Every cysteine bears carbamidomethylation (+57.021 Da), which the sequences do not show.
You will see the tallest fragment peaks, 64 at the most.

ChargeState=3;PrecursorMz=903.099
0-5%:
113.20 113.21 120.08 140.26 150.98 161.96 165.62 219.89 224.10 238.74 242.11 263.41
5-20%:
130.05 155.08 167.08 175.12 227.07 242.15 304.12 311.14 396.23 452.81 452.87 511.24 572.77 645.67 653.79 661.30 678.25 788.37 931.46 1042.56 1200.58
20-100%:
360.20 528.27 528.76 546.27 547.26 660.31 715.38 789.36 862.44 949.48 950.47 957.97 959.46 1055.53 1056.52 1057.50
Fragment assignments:
y_1 175.12
y_3 360.20
y_5 546.27
y_6 661.30
y_7 789.36
y_9 959.46
y_10 1056.52
y_10(2+) 528.76
y_12 1200.58
b_6 715.38
b_7 862.44
b_8 949.48
b_8-18 931.46
internal PG 155.08
internal PSG-18 224.10
internal PSG 242.11
internal LQ 242.15
internal PGLQ 396.23
immonium F 120.08
Candidate: RLQSTEFSPSGSETGSPGLQN[+0.9840]GEGQR
Confidence: 0.85
Modifications: deamidation on N21
Molecular formula: C110H175N35O45
Bond coverage: 11 of 25
Protein: Dematin (DMTN, Q08495)
Position in protein: 300-325
Observed mass: 2706.275 Da

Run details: Biological source: Homo sapiens. Fragmentation used: HCD.